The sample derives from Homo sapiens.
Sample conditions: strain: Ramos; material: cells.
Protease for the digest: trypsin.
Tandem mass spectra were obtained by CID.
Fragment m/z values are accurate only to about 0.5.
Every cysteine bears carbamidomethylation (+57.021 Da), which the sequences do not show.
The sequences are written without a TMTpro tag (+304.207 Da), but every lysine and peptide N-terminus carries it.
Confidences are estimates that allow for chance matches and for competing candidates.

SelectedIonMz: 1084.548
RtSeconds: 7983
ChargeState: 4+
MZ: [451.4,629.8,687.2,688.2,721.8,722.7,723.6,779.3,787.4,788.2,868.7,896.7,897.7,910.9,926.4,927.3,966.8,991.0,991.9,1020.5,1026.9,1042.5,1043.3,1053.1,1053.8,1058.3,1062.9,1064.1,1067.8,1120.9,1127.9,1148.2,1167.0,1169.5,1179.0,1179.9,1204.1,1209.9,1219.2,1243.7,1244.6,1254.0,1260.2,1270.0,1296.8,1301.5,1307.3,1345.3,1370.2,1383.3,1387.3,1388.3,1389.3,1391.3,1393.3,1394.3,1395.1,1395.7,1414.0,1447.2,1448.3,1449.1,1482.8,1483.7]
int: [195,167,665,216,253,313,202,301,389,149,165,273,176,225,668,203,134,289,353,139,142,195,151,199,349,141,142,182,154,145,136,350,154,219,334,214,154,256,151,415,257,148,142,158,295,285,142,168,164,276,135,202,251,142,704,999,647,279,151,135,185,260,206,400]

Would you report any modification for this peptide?
The answer is no.

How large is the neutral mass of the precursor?
Using (m/z − 1.00728) × 4, the mass is 4334.163 Da.

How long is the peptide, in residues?
Residues: 26.

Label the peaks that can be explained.
y1 +K = 451.4; y5 = 896.7; y8(2+) +DLK = 779.3; y11(2+) +YFD = 991.9; y15(2+) = 1179.0; y21(3+) = 1026.9; b6(2+) = 687.2; b7(2+) +A = 722.7; b8(2+) +E = 787.4; b9(2+) +Y = 868.7; b10(2+) +D = 926.4; y5 isotope = 897.7

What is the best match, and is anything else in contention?
LKEMFDAEYDEGESTYFDDLKGEMQK
Estimated probability: 95%